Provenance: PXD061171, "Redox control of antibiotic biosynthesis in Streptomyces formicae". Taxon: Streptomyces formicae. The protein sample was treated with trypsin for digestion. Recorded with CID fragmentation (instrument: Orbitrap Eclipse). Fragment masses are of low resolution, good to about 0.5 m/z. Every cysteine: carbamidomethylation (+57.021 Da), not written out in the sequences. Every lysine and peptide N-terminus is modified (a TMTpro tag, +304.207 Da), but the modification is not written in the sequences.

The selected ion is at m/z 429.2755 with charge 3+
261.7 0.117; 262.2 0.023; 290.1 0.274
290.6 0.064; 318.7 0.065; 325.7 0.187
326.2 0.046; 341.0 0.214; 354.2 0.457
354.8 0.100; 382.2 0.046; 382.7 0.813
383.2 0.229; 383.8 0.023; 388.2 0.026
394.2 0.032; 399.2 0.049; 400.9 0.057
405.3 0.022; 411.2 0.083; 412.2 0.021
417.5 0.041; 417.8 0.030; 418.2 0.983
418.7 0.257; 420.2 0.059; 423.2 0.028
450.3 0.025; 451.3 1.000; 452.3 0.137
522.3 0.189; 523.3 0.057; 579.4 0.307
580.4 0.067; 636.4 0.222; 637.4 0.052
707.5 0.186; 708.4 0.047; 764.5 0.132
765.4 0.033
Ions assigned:
mz,ion
451.3,y(1) +K
522.3,y(2) +A
261.7,y(2)(2+)
579.4,y(3) +G
290.1,y(3)(2+)
325.7,y(4)(2+) +A
417.8,y(6)(2+) +AL
636.4,b(3) +FAL
707.5,b(4) +A
354.2,b(4)(2+)
764.5,b(5) +G
383.2,b(5)(2+)
418.7,b(6)(2+) +A
580.4,y(3) 13C
637.4,b(3) 13C
708.4,b(4) 13C
765.4,b(5) 13C
Possible sequences:
1) FALAGAK (confident, 99%)
Mods: only the fixed ones
Formula: C48[13C]14H102N10[15N]4O14
Calculated monoisotopic mass: 1284.8051 Da
Mass error: -0.3 ppm
Matched intensity: 56%